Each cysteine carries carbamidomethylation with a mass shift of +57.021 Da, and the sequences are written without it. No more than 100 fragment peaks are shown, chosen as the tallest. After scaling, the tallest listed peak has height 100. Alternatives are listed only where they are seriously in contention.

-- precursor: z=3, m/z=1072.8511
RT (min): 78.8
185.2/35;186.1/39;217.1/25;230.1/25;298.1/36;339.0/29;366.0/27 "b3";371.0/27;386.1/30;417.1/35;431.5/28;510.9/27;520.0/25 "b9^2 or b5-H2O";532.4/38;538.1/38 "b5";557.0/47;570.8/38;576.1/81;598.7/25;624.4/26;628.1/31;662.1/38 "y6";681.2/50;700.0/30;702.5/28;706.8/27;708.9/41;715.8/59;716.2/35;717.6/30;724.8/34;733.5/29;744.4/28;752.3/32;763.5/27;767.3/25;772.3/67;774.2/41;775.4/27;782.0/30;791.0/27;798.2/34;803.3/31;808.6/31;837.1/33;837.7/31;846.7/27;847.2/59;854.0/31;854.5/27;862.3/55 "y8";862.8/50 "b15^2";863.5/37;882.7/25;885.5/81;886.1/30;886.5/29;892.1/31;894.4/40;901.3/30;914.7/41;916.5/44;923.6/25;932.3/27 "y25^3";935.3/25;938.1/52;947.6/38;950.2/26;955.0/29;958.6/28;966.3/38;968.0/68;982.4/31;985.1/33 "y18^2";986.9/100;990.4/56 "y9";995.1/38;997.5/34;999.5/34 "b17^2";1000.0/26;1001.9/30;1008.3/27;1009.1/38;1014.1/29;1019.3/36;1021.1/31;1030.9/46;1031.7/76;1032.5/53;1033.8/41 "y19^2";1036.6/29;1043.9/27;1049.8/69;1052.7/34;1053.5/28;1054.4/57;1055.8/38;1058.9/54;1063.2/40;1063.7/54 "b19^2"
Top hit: DHLGDNRTELPLSLYLCAGTQAESAQSNR - almost certain, 99%
Calculated mass: 3215.5266 Da
Share of listed intensity explained: 13%
Bonds covered: 11 of 28
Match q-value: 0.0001
Source protein: Glutamate-rich WD repeat-containing protein 1 (Grwd1, Q810D6)
Taxon: Mus musculus
Observed mass: 3215.531 Da
Order not shown by the fragments: D1-L3, N6-L10, L12-Y15, L16-C17, A18-G19, A22-E23, S24-R29

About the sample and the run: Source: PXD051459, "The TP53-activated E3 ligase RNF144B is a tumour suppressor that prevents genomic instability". In terms of species, the sample is from Mus musculus. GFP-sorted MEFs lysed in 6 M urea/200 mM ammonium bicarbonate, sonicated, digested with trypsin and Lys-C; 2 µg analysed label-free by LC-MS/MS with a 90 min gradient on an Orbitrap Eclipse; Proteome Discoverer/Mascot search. Sample conditions: material: oncogene-expressing (E1A, HRas G12V) mouse embryonic fibroblasts; genotype: Rnf144b knockdown (shRNA); medium: DMEM with 10% FBS. The sample was digested using trypsin. Spectra from Orbitrap Eclipse, fragmentation method HCD. The fragment scans are low resolution (about ±0.5 m/z).